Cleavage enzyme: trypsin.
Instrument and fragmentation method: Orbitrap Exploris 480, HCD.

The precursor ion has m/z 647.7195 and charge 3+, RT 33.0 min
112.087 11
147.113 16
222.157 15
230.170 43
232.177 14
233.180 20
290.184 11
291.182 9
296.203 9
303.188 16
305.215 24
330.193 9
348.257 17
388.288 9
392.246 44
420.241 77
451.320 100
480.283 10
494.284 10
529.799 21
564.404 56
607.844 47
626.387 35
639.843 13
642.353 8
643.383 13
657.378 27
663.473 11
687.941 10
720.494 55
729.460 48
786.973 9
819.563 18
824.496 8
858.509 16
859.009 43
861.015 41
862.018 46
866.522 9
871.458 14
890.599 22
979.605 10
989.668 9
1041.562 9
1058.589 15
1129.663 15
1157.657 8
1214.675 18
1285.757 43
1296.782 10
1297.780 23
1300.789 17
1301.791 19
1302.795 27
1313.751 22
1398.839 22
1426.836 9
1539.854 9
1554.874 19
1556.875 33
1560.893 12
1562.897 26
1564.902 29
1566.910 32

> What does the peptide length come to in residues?
It contains 12 residues.

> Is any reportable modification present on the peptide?
Yes, this peptide carries a TMTpro tag on the N-terminus, oxidation on M2 and a TMTpro tag on K12.

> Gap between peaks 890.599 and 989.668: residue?
Gap of 99.069 observed, consistent with residue mass 99.068 for valine (V).

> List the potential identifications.
[TMTpro]-DM[Oxidation]RQTVAVGVIK[TMTpro]
Probability correct: 0.99
Next best: none found

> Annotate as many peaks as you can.
y(1) (451.320) | b(1) (420.241) | y(2) (564.404) | y(4) (720.494) | a(1) (392.246) | parent-CH4SO+++ (626.387) | tag ion (305.215) | b(10)-CH4SO (1313.751) | y(6) (890.599) | b(9)-CH4SO (1214.675) | y(5) (819.563) | b(7)-CH4SO (1058.589) | b(9)++ (639.843) | y(3) (663.473) | imm. R-NH3 (112.087) | y(10)++ (687.941) | y(7) (989.668) | b(11)-CH4SO (1426.836) | b(8)-CH4SO (1157.657)

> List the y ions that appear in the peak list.
y1, y2, y3, y4, y5, y6, y7 and y10.